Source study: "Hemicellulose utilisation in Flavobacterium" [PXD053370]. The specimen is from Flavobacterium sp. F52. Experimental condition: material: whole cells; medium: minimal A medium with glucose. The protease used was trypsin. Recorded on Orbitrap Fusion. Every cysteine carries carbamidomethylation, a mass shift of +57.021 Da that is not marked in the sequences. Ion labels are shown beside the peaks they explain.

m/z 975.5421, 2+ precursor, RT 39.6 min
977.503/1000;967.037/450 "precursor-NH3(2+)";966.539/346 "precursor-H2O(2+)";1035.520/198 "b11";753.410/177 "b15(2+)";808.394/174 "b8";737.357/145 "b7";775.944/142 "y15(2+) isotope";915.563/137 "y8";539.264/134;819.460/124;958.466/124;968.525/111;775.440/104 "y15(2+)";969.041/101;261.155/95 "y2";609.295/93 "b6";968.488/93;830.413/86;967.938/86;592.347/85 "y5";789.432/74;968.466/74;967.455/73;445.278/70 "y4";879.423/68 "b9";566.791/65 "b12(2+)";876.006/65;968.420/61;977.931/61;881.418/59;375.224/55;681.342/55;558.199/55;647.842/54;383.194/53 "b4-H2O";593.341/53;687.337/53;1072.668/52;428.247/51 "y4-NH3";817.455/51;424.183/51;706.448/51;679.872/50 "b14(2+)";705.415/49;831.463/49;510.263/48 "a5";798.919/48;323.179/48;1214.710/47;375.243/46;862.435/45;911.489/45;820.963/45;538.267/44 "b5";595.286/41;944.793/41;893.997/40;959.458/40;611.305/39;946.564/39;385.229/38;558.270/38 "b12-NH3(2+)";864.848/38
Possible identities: {"EAISHAQAAGVPIIFAINK": "confident, 99%"}
Mods: none
Formula: C89H144N24O25
Calculated monoisotopic mass: 1949.0734 Da
Share of listed intensity explained: 42%
Cleavages seen: 11 of 18
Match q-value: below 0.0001
Order not fixed by the main ion series: E1-S4, G10-V11, A16-I17, N18-K19